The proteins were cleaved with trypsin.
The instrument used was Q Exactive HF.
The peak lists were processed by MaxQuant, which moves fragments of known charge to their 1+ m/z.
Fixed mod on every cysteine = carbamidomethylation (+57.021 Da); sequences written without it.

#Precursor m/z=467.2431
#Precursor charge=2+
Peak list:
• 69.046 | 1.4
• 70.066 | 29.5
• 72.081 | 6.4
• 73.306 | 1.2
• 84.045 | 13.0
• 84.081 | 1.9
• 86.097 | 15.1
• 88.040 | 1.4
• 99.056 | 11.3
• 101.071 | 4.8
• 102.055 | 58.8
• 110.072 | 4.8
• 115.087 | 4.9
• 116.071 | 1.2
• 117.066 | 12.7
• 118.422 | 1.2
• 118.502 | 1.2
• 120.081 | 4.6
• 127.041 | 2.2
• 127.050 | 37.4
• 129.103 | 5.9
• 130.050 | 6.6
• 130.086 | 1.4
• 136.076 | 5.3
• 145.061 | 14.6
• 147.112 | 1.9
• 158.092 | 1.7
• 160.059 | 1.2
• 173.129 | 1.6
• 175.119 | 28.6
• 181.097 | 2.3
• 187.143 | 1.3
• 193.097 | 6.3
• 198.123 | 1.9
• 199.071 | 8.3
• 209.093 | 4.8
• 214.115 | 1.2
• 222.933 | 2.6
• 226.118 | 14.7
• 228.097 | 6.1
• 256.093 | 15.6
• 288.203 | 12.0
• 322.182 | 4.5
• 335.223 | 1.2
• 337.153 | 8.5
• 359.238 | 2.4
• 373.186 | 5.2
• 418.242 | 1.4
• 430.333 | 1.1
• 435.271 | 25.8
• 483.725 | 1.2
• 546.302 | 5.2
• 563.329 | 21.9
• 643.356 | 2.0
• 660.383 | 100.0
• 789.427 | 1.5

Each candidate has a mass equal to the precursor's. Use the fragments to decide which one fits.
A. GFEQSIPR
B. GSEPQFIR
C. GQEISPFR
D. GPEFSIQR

B
A count of matched b and y ions gives 1 for A, 7 for B, 2 for C and 1 for D.

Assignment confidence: 0.99
Marked peaks: 70.066 = imm. P; 84.045 = imm. E-18; 86.097 = imm. L/I; 101.071 = imm. Q; 102.055 = imm. E; 117.066 = a2; 120.081 = imm. F; 127.050 = b2-18; 145.061 = b2; 158.092 = y1-17; 175.119 = y1; 198.123 = internal PQ-28; 226.118 = internal PQ; 256.093 = b3-18; 288.203 = y2; 322.182 = y5-17^2; 373.186 = internal PQF; 418.242 = y3-17; 435.271 = y3; 546.302 = y4-17; 563.329 = y4; 643.356 = y5-17; 660.383 = y5; 789.427 = y6